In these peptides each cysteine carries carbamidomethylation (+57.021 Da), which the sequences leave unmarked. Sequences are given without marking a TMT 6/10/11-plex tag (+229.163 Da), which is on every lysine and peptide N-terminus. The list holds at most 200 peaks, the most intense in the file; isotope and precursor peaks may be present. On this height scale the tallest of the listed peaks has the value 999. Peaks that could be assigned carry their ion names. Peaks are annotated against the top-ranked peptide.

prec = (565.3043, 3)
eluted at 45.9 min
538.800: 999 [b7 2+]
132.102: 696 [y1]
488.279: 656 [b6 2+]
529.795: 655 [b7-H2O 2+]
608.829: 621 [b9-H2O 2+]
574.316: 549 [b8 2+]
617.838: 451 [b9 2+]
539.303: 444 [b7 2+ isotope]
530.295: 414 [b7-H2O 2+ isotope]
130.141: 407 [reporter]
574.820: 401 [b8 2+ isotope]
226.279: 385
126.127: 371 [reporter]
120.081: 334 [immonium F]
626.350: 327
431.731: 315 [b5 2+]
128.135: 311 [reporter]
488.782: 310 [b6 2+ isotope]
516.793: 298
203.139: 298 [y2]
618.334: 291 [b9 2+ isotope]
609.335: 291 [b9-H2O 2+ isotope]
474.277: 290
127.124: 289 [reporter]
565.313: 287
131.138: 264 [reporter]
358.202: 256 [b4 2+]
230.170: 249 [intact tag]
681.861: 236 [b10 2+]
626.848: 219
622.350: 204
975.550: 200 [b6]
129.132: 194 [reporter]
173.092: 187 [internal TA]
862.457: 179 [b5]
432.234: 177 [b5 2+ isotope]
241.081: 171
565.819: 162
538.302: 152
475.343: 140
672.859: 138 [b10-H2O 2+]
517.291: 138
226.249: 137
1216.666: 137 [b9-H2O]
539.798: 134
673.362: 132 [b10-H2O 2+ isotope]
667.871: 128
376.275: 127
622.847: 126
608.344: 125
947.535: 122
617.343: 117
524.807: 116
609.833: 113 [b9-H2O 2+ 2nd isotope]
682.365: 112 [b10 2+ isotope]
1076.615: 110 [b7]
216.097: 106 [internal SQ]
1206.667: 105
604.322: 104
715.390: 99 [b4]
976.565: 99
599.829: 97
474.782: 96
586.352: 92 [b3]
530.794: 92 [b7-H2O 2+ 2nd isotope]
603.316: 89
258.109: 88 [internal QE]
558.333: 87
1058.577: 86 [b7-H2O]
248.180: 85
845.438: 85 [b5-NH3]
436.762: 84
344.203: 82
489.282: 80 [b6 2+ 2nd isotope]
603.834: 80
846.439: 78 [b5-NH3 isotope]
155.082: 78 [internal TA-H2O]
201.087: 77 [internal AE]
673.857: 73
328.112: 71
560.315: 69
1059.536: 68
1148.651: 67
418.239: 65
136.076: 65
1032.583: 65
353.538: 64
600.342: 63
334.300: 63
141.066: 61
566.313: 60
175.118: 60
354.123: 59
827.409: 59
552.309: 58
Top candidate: RAEEFLTASQEAL - 0.99
Calculated monoisotopic mass: 1692.8886 Da; Mass error: +1.5 ppm; Share of listed intensity explained: 68%; Bond coverage: 10 of 12; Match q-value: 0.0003; Measured neutral mass: 1692.891 Da; Residues whose order the peaks leave open: R1-E3

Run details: Biological source: Homo sapiens. Recorded for this sample: strain: SaOS-2; material: osteosarcoma cells; tmt mix: MST4 overexpression and empty vector control, three replicates each. Enzymatic digestion was performed using trypsin. Acquired on Orbitrap Fusion with HCD.